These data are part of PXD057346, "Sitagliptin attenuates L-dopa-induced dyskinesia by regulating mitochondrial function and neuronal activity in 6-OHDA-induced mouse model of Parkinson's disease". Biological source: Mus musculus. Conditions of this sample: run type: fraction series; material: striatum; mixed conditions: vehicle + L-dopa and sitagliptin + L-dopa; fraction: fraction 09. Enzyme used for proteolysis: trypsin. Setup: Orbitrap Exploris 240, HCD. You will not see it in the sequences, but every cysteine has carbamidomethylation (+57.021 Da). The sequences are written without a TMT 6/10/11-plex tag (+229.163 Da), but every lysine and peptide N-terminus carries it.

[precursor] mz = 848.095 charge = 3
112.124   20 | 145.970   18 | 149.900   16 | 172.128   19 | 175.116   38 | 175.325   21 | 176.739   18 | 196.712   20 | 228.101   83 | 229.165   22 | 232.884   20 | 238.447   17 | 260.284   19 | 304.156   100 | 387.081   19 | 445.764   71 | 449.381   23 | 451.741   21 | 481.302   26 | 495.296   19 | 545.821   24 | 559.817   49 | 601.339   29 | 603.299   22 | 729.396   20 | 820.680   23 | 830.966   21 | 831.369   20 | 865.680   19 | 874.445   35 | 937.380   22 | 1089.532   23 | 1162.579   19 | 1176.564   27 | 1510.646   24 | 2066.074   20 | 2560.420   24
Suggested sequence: KTSDVETM[Oxidation]SSQSALALDER
ID confidence: 0.90
Modifications: oxidation on M8
Formula: C99[13C]8H182N26[15N]2O40S
Cleavages seen: 9 of 18
Source protein: Microtubule-associated protein 1B (Map1b, P14873)
Position in protein: 1472-1490
Stretches of unproven order: K1-D4, T7-M8, S10-Q11, S12-L14, A15-D17
Fragment ions:
- y1+, 175.116
- y2+, 304.156
- b4++, 445.764
- b5++, 495.296
- b6++, 559.817
- b7-H2O++, 601.339
- y5+, 603.299
- y8+, 874.445
- y10+, 1089.532
- y11+, 1176.564